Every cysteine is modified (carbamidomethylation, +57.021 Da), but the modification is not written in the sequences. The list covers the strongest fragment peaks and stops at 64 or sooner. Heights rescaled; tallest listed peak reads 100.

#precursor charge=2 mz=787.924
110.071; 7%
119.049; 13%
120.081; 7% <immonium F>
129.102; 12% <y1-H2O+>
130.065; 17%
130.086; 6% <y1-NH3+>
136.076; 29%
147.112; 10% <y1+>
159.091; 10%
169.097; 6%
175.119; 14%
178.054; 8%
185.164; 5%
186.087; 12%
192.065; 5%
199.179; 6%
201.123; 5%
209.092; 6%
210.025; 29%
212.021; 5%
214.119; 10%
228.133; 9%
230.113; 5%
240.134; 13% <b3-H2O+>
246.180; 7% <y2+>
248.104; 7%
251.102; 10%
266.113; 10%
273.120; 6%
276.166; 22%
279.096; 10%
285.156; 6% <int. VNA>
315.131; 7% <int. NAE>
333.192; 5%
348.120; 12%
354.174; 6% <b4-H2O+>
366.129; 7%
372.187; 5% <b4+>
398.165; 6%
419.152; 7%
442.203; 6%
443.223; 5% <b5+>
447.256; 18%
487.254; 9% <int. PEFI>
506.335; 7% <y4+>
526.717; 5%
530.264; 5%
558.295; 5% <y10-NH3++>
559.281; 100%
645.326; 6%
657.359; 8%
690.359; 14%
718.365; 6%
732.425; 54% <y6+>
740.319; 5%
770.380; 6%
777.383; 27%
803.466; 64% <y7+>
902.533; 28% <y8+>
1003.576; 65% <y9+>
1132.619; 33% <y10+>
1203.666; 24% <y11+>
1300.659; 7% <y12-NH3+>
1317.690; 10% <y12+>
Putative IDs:
  ASVNAETVAPEFIVK, probability 0.99
Formula: C71H115N17O23
Calculated mass: 1573.8352 Da
Share of listed intensity explained: 43%
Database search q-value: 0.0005
Precursor neutral mass: 1573.833 Da
Order taken from the database: A1-V3, P10-E11, F12-I13

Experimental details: Digestion: trypsin. Instrument = Q Exactive Plus.